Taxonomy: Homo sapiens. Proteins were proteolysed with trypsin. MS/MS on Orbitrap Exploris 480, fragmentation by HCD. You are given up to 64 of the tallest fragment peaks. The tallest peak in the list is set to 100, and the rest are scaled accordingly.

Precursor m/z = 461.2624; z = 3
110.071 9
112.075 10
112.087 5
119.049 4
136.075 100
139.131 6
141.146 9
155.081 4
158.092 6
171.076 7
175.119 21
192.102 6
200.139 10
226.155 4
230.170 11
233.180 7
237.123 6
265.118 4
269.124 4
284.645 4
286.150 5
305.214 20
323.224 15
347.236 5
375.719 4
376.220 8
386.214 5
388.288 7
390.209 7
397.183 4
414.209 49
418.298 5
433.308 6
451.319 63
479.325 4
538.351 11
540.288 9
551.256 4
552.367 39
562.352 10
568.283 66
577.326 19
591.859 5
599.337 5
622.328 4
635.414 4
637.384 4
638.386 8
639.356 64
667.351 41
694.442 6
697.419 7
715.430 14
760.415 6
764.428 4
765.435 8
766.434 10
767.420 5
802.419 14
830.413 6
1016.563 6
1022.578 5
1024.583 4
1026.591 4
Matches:
* REQPGVYTK(tmtpro) - 99%
PTMs: a TMTpro tag on K9
Formula: C55[13C]7H101N15[15N]2O18
Precursor mass error: -2.3 ppm
Cleavages seen: 6 of 8
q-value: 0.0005
From protein: Plasma kallikrein (KLKB1, P03952)
Taxon: Homo sapiens
Order not shown by the fragments: R1-E2, P4-G5
Assigned peaks: 451.319 y1 +K(tmtpro), 552.367 y2 +T, 715.430 y3 +Y, 286.150 b2 +RE, 414.209 b3 +Q, 568.283 b5 +PG, 284.645 b5 2+, 667.351 b6 +V, 830.413 b7 +Y, 433.308 y1-H2O, 697.419 y3-H2O, 269.124 b2-NH3, 397.183 b3-NH3, 551.256 b5-NH3, 386.214 a3, 540.288 a5, 639.356 a6, 802.419 a7, 155.081 int. PG, 237.123 int. YT-CO, 265.118 int. YT, 112.087 immonium R-NH3, 136.075 immonium Y, 305.214 tag ion